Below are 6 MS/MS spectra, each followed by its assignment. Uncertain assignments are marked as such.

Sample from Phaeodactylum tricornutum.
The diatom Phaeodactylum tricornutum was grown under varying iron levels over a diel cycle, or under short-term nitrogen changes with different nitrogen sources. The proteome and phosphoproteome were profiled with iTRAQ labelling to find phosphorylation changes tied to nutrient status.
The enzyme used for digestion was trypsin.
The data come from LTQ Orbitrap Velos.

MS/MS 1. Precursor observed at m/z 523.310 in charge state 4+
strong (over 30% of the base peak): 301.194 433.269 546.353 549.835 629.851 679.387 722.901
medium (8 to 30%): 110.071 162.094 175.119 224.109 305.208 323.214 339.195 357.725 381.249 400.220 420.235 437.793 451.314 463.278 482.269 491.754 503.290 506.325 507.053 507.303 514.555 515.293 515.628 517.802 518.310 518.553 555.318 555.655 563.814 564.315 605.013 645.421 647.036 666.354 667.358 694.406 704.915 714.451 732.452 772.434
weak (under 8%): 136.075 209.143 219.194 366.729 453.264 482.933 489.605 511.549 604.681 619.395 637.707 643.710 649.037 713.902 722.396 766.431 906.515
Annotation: 110.071 is Imm-H; 381.249 is y_4(2+); 420.235 is y_8(3+); 433.269 is b_2; 437.793 is y_5(2+); 451.314 is y_1; 482.269 is y_10(3+); 506.325 is y_6(2+); 515.293 is y_11(3+); 515.628 is y_11(3+) isotope; 518.553 is precursor-H2O(4+); 546.353 is b_3; 549.835 is y_7(2+); 629.851 is y_8(2+); 645.421 is b_4; 679.387 is y_9(2+); 713.902 is y_10-H2O(2+); 722.901 is y_10(2+); 732.452 is b_5; 772.434 is y_11(2+)
Putative peptide: (+304.21)-GAIVSVC(+57.02)SHLGRPK(+304.21) picked at isotope +1
Match probability: 99%

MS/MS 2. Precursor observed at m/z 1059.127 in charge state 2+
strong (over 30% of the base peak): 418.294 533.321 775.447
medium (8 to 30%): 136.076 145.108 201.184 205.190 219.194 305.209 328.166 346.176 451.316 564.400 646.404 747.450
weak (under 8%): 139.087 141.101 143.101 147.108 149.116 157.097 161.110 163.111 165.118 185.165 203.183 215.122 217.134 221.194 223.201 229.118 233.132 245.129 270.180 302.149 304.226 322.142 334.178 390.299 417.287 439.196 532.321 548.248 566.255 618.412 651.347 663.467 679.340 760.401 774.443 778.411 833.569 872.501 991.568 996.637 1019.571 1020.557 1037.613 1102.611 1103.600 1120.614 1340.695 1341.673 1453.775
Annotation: 136.076 is Imm-Y; 217.134 is int PF-CO; 229.118 is int DI; 245.129 is int PF; 270.180 is int GLV; 305.209 is tag ion; 328.166 is int PFT-H2O; 346.176 is int PFT; 390.299 is a_1; 418.294 is b_1; 451.316 is y_1; 533.321 is b_2; 564.400 is y_2; 566.255 is int PFTYG; 618.412 is a_3; 646.404 is b_3; 663.467 is y_3; 679.340 is int PFTYGL; 747.450 is a_4; 775.447 is b_4; 833.569 is y_5; 872.501 is b_5; 991.568 is a_6; 996.637 is y_6; 1019.571 is b_6; 1102.611 is b_7-H2O; 1120.614 is b_7; 1340.695 is b_9; 1453.775 is b_10
Putative peptide: (+304.21)-LDIEPFTYGLVLK(+304.21) picked at isotope +1
Match probability: 99%

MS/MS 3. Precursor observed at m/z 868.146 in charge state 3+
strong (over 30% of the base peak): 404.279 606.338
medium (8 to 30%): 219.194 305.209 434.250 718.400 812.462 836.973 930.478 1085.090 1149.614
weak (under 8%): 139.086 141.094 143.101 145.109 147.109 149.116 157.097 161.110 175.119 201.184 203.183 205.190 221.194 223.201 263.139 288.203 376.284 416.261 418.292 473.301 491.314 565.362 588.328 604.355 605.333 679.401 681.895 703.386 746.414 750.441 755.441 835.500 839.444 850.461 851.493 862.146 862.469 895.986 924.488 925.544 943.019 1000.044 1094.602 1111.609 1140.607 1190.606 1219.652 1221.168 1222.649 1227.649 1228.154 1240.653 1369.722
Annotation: 175.119 is y_1; 288.203 is y_2; 305.209 is tag ion; 416.261 is y_3; 434.250 is b_1; 604.355 is b_3; 681.895 is b_7(2+); 718.400 is b_4; 746.414 is b_8(2+); 755.441 is y_6; 812.462 is y_7; 836.973 is y_12(2+); 839.444 is b_10(2+); 862.146 is precursor-H2O(3+); 862.469 is precursor-NH3(3+); 895.986 is b_11(2+); 924.488 is b_12(2+); 925.544 is y_8; 930.478 is b_6; 943.019 is y_14(2+); 1000.044 is y_15(2+); 1085.090 is y_17(2+); 1111.609 is y_10; 1149.614 is b_16-NH3(2+); 1222.649 is y_11-H2O; 1240.653 is y_11
Putative peptide: (+304.21)-EGINPDK(+304.21)EGEIGPIQ(+0.98)QIR
Match probability: 90%
Lower-ranked matches: (+304.21)-EGINPDK(+304.21)EGEIGPIQQ(+0.98)IR 5%
Too few site-determining ions to place the modification firmly.

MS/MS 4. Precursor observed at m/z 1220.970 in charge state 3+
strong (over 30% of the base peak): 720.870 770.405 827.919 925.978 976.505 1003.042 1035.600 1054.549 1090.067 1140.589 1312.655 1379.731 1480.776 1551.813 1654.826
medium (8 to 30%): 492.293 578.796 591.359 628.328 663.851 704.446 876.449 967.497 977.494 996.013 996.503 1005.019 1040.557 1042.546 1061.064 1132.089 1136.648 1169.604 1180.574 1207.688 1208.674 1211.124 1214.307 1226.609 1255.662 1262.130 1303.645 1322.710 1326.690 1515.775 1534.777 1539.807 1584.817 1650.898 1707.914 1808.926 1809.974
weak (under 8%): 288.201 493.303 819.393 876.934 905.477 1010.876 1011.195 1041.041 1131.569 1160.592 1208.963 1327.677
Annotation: 288.201 is y_2; 492.293 is y_4; 578.796 is b_8(2+); 591.359 is y_5; 628.328 is b_9(2+); 663.851 is b_10(2+); 704.446 is y_6; 720.870 is b_11(2+); 770.405 is b_12(2+); 827.919 is b_13(2+); 876.449 is b_14(2+); 925.978 is b_15(2+); 967.497 is b_16-H2O(2+); 976.505 is b_16(2+); 996.013 is b_17-H2O(2+); 996.503 is b_17-NH3(2+); 1003.042 is y_20(2+); 1005.019 is b_17(2+); 1035.600 is y_9; 1042.546 is b_7; 1054.549 is b_18(2+); 1090.067 is b_19(2+); 1131.569 is b_20-H2O(2+); 1132.089 is b_20-NH3(2+); 1136.648 is y_10; 1140.589 is b_20(2+); 1160.592 is b_21-NH3(2+); 1207.688 is y_11; 1214.307 is precursor-H2O(3+); 1226.609 is b_22(2+); 1255.662 is b_9; 1262.130 is b_23(2+); 1303.645 is b_24-H2O(2+); 1312.655 is b_24(2+); 1322.710 is y_12; 1326.690 is b_10; 1379.731 is y_13; 1480.776 is y_14; 1534.777 is b_28(2+); 1539.807 is b_12; 1551.813 is y_15; 1650.898 is y_16; 1654.826 is b_13; 1707.914 is y_17; 1808.926 is y_18
Putative peptide: (+304.21)-DHGSVQ(+0.98)INVANVDPVTGVATGDATPYALVGFLR picked at isotope +2
Match probability: 50%
Lower-ranked matches: (+304.21)-DHGSVQIN(+0.98)VANVDPVTGVATGDATPYALVGFLR picked at isotope +2 35%

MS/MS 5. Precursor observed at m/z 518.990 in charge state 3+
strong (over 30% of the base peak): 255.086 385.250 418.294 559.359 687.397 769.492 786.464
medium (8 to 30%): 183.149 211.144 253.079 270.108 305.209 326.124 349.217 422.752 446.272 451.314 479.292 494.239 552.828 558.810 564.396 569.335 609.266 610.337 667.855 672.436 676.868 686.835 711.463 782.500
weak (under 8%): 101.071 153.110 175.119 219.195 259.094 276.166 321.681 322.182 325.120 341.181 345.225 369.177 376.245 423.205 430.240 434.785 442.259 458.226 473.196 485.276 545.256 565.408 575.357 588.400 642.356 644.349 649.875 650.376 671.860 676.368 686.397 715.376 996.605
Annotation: 175.119 is y_1; 183.149 is int PL-CO; 211.144 is int PL; 270.108 is int PGN(+0.98); 345.225 is y_3; 369.177 is int PGN(+0.98)V; 376.245 is y_7-H2O(2+); 385.250 is y_7(2+); 418.294 is b_1; 434.785 is y_8(2+); 446.272 is y_4; 559.359 is y_5; 569.335 is y_11(2+); 672.436 is y_6; 687.397 is b_4; 769.492 is y_7; 786.464 is b_5; 996.605 is b_7
Putative peptide: (+304.21)-LPGN(+0.98)VPLITGLR
Match probability: 95%

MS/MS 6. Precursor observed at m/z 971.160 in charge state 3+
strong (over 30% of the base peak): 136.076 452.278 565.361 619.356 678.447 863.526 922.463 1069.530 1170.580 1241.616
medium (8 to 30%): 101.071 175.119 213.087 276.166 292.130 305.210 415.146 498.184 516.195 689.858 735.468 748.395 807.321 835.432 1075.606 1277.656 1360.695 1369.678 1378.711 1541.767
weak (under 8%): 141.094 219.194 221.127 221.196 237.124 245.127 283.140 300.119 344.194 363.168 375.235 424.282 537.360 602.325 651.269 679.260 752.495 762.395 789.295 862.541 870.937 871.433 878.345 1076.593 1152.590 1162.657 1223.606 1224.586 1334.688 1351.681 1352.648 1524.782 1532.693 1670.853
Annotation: 101.071 is Imm-Q; 136.076 is Imm-Y; 175.119 is y_1; 213.087 is int PD; 245.127 is int PF; 276.166 is y_2; 283.140 is int GQP; 292.130 is int YQ; 300.119 is int PDS; 305.210 is tag ion; 344.194 is int PFV; 363.168 is int YQA; 375.235 is y_3; 415.146 is int PDSD; 424.282 is a_1; 452.278 is b_1; 516.195 is int PDSDT; 537.360 is a_2; 565.361 is b_2; 602.325 is y_5-NH3; 619.356 is y_5; 678.447 is b_3; 679.260 is int PDSDTY; 735.468 is b_4; 748.395 is y_6; 835.432 is y_7; 863.526 is b_5; 922.463 is y_8; 1069.530 is y_9; 1075.606 is b_7; 1162.657 is b_8; 1170.580 is y_10; 1223.606 is y_11-H2O; 1224.586 is y_11-NH3; 1241.616 is y_11; 1277.656 is b_9; 1351.681 is y_12-H2O; 1352.648 is y_12-NH3; 1360.695 is b_10-H2O; 1369.678 is y_12; 1378.711 is b_10; 1541.767 is b_11
Putative peptide: (+304.21)-FLLGQPDSDTYQATFSSEPFVTR picked at isotope +1
Match probability: 99%